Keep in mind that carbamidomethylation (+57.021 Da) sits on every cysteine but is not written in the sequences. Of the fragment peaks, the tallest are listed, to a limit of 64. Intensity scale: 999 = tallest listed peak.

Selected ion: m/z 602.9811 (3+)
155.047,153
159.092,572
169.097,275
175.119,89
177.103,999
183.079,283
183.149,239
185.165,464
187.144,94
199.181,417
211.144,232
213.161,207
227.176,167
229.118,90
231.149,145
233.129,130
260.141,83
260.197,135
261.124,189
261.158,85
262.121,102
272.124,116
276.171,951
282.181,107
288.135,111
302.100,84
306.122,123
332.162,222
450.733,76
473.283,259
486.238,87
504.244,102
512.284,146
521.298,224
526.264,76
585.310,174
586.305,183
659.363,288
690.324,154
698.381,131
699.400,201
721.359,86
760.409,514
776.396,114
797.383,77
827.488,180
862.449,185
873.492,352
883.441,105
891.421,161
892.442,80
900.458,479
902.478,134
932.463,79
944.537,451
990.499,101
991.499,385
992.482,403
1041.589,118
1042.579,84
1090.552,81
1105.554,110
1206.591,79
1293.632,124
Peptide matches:
#1 ILWTSTLTDYTHVEK (very likely)
Elemental formula: C83H127N19O26 | Monoisotopic mass: 1805.9200 Da | Mass error: +0.8 ppm | Bond coverage: 7 of 14 | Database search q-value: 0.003 | Measured neutral mass: 1805.921 Da | Stretches of unproven order: W3-T4, L7-T8, Y10-T11, H12-K15
Ion assignments: 159.092 Imm-W, 199.181 a2, 227.176 b2, 512.284 y4, 776.396 y6, 891.421 y7, 1105.554 y9, 1206.591 y10, 1293.632 y11

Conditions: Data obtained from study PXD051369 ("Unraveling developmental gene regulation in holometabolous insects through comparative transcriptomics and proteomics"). Species sampled: Bombyx mori. Sample details: material: whole animal; time: pupa, day 3 post-pupation; stage: pupa. Protein digestion was performed with trypsin. Fragmentation: HCD; instrument: Orbitrap Exploris 480.